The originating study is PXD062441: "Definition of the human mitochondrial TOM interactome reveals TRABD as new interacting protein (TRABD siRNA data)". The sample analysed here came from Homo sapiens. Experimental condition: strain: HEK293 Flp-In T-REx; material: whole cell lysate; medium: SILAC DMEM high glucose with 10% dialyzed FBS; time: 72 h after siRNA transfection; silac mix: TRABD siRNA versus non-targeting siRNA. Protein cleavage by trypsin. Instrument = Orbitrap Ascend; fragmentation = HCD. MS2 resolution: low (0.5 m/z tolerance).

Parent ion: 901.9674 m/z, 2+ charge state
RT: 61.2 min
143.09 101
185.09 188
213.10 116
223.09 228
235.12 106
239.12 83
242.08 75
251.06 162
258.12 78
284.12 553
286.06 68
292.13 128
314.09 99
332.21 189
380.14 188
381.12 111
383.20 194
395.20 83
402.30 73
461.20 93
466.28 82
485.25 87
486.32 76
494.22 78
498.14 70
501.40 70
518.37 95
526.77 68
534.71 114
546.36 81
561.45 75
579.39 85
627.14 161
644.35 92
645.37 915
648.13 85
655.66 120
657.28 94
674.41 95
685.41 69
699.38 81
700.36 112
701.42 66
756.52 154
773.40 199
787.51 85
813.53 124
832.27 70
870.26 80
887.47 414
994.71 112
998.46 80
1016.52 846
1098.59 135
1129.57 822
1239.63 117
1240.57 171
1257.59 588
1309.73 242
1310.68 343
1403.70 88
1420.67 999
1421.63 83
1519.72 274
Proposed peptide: GLIVYQLENQPSEFR(+10) - 99%
Modifications: a heavy SILAC label on R15
Molecular formula: C75[13C]6H125N17[15N]4O25
Calculated mass: 1801.9238 Da
Error: -2.0 ppm
Explained intensity: 63%
Order not fixed by the main ion series: G1-I3, P11-S12
Peak labels:
185.09  y1
332.21  y2
461.20  y3
645.37  y5
773.40  y6
887.47  y7
1016.52  y8
1129.57  y9
1257.59  y10
1420.67  y11
1519.72  y12
284.12  b3
383.20  b4
546.36  b5
674.41  b6
787.51  b7
314.09  y2-H2O
998.46  y8-H2O
1239.63  y10-H2O
1240.57  y10-NH3
1403.70  y11-NH3
657.28  b6-NH3
143.09  a2
518.37  a5
1421.63  y11 iso1